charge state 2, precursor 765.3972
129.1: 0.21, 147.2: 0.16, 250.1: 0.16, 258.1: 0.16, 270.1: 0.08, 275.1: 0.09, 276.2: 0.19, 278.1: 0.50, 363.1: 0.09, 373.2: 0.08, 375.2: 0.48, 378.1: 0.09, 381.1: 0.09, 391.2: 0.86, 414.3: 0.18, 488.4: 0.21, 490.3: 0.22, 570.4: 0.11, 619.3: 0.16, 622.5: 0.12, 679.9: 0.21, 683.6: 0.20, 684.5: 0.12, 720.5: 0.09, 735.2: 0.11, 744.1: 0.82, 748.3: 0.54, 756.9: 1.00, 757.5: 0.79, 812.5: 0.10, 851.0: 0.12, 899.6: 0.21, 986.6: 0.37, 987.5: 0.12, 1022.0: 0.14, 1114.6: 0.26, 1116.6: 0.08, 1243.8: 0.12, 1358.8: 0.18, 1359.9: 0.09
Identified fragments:
147.2: y(1) +K
414.3: y(4) +PAV
570.4: y(5) +R
683.6: y(6) +L
812.5: y(7) +E
899.6: y(8) +S
986.6: y(9) +S
1114.6: y(10) +Q
1243.8: y(11) +E
622.5: y(11)^2+
1358.8: y(12) +D
679.9: y(12)^2+
1116.6: b(9)
129.1: y(1)-H2O
270.1: b(2)-NH3
987.5: y(9) isotope
1359.9: y(12) isotope
Candidate: [Carbamyl]-KDEQSSELRPAVK (probable, 90%)
Monoisotopic mass: 1528.7845 Da
Error: -3.1 ppm
Bonds covered: 10 of 12
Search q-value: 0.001
Protein: Myelin protein P0 (Mpz, A0A5F8MPM4)
Species: Mus musculus
Measured neutral mass: 1528.780 Da
Stretches of unproven order: P10-V12

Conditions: The origin of the sample is Mus musculus. Sample details: strain: C57BL/6J; material: sciatic nerve myelin fraction (pooled nerves); extract: myelin isolated by sucrose gradient ultracentrifugation. The digestion used trypsin. Precursors were fragmented using HCD; instrument: Orbitrap Fusion Lumos. Fragment masses are of low resolution, good to about 0.5 m/z.